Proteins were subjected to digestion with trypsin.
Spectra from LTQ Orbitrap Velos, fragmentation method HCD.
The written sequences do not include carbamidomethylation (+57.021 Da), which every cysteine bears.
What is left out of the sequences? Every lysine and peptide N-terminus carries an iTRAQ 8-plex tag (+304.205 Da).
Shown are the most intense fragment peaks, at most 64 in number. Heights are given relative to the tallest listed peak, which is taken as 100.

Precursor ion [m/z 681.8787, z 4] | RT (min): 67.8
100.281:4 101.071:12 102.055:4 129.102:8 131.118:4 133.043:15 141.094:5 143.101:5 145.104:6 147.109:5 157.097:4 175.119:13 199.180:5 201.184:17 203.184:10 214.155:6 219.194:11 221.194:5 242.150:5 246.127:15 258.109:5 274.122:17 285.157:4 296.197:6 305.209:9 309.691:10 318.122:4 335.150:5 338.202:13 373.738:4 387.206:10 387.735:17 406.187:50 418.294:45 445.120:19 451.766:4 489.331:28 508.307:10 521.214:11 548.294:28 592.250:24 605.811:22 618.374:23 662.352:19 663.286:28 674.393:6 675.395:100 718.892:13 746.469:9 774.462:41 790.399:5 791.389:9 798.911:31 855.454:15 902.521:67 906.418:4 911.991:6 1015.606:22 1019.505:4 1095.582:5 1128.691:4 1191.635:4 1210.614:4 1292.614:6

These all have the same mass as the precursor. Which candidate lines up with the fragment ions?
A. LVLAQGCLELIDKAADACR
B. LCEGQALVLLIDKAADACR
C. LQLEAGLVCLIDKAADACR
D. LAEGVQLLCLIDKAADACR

Result: D, LAEGVQLLCLIDKAADACR. Matched fragment ions of the b and y series: 13 for A, 13 for B, 15 for C and 23 for D.

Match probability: 99%
Fragment assignments: Imm-Q = 101.071, Imm-E = 102.055, internal GV-CO = 129.102, Imm-C(cam) = 133.043, internal GV = 157.097, y1 = 175.119, internal QL-CO = 214.155, internal QL = 242.150, internal LC-CO = 246.127, internal AEG = 258.109, internal LC = 274.122, internal GVQ = 285.157, intact tag = 305.209, y2-NH3 = 318.122, y2 = 335.150, internal LLC = 387.206, y3 = 406.187, b1 = 418.294, b2 = 489.331, y4 = 521.214, y7(2+) = 548.294, y5 = 592.250, y8(2+) = 605.811, b3 = 618.374, y9(2+) = 662.352, y6 = 663.286, b4 = 675.395, y10(2+) = 718.892, a5 = 746.469, b5 = 774.462, y11-NH3(2+) = 790.399, y11(2+) = 798.911, y12(2+) = 855.454, b6 = 902.521, y13(2+) = 911.991, b7 = 1015.606, y7 = 1095.582, b8 = 1128.691, y8 = 1210.614